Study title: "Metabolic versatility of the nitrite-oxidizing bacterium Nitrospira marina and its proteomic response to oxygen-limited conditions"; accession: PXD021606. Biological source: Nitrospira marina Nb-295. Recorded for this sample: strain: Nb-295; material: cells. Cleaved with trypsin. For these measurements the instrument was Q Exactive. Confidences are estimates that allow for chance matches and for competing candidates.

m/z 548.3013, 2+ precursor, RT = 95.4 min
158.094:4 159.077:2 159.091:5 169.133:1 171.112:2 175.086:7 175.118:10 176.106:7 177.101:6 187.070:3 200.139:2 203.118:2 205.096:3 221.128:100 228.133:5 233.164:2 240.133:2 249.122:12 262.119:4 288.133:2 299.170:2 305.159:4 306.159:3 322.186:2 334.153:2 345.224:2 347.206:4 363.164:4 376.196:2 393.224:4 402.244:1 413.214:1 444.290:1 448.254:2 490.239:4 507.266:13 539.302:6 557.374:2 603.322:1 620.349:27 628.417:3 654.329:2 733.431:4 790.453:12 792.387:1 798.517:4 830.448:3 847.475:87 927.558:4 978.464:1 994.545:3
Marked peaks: none made
What it could be: unidentified